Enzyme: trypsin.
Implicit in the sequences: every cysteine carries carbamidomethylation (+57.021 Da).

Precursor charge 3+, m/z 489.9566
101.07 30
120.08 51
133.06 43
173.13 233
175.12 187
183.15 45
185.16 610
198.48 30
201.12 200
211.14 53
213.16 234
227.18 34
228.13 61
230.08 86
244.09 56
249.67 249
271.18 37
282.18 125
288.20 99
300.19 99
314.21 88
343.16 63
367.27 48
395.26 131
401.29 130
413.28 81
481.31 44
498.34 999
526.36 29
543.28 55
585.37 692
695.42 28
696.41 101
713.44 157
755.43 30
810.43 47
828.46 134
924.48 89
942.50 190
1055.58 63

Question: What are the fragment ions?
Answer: 101.07 immonium Q, 173.13 int SL-28, 175.12 y1, 183.15 int PL-28, 185.16 a2, 201.12 int SL, 211.14 int PL, 213.16 b2, 227.18 int LL, 228.13 int LN, 230.08 int ND, 244.09 int DQ, 249.67 y4^2+, 271.18 y2-17, 282.18 b3-18, 288.20 y2, 300.19 b3, 314.21 int SLL, 343.16 int LND, 395.26 b4-18, 401.29 y3, 413.28 b4, 481.31 y4-17, 498.34 y4, 526.36 b5, 585.37 y5, 695.42 y6-18, 696.41 y6-17, 713.44 y6, 755.43 b7, 828.46 y7, 942.50 y8, 1055.58 y9

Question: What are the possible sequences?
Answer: {"LVSLLNDQSPLLR": "almost certain"}